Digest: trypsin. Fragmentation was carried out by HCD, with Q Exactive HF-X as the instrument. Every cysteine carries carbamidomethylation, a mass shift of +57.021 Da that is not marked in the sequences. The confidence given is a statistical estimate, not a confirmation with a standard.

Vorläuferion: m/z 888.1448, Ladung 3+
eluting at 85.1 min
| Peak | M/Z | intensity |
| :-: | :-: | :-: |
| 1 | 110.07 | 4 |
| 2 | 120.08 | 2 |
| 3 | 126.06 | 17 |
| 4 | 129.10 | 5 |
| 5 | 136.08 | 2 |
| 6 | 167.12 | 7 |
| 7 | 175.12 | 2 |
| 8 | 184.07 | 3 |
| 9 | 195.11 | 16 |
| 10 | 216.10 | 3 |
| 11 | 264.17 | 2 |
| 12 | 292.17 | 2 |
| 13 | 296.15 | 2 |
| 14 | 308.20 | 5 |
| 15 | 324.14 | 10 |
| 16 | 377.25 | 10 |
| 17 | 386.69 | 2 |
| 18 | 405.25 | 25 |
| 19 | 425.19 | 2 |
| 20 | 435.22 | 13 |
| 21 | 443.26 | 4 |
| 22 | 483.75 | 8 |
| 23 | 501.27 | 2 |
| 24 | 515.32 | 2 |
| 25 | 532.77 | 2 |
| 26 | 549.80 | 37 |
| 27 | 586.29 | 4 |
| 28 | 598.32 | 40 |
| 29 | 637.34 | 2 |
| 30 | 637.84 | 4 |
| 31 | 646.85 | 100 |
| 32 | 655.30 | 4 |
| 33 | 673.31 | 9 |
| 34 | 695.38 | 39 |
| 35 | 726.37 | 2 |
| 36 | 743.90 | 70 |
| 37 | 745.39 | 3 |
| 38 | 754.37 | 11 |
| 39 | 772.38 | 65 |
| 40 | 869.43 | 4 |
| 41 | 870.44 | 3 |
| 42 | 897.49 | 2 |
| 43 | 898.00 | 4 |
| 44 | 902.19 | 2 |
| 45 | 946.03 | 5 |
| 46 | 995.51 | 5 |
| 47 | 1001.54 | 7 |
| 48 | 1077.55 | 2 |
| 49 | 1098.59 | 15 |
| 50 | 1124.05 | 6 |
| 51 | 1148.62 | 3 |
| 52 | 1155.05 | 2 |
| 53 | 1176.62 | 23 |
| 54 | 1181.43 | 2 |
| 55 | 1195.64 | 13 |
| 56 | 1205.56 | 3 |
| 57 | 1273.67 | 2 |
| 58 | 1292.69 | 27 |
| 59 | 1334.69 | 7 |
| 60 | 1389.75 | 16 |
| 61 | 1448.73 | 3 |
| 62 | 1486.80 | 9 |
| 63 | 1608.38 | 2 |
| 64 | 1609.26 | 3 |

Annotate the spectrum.
110.07,H immonium
120.08,F immonium
167.12,internal-PP-28
175.12,y1
195.11,internal-PP
292.17,internal-PPP
296.15,a2
308.20,internal-PPL
324.14,b2
386.69,b6^2+
405.25,internal-PPPL
425.19,b3
435.22,b7^2+
483.75,b8^2+
501.27,y11^2+
549.80,y12^2+
598.32,y13^2+
637.34,b11^2+
637.84,y14-18^2+
646.85,y14^2+
655.30,b5-18
673.31,b5
695.38,y15^2+
743.90,y16^2+
754.37,b6-18
772.38,b6
869.43,b7
897.49,y19^2+
898.00,y19^2+ isotope
946.03,y20^2+
1001.54,y11
1098.59,y12
1148.62,a10
1176.62,b10
1195.64,y13
1273.67,b11
1292.69,y14
1389.75,y15
1486.80,y16

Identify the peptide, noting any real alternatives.
HWTTFVPPPLPPPPPPVAAASVSGSR
Match probability: 99%
Lower-ranked matches: none

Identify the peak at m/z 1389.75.
The signal at m/z 1389.75 corresponds to y15, namely the last 15 residues (PPPPPVAAASVSGSR), charge 1+.